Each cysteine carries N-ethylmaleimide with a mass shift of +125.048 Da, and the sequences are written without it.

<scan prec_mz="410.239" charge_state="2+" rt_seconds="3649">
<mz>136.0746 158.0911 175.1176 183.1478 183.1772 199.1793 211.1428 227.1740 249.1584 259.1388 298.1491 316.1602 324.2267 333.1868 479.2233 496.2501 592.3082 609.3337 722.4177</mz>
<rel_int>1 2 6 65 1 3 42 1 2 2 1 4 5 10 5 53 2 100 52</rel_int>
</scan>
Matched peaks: y1 at 175.1176, y3 at 333.1868, y4 at 496.2501, y5 at 609.3337, y6 at 722.4177, b2 at 211.1428, b3 at 324.2267, y1-NH3 at 158.0911, y2-NH3 at 259.1388, y3-NH3 at 316.1602, y4-NH3 at 479.2233, y5-NH3 at 592.3082, a2 at 183.1478, internal LI-CO at 199.1793, internal LI at 227.1740, Imm-Y at 136.0746
Best hit: PLIYGTR (confidence 99%)
Modified residues: none; Chemical formula: C38H62N10O10; Calculated mass: 818.4650 Da; Share of listed intensity explained: 99%; Backbone bonds with an ion: 5 of 6; Observed mass: 818.463 Da; Peptide ends: one end was not made by the enzyme; Residues whose order the peaks leave open: G5-T6

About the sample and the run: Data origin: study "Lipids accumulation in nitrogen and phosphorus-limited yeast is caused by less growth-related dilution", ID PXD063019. Organisms in this study: Yarrowia lipolytica and Rhodotorula toruloides. Experimental condition: strain: IFO0880; material: cells; method: label-free data-dependent acquisition, Orbitrap Fusion Lumos. The digestion used trypsin. Fragmentation was carried out by HCD.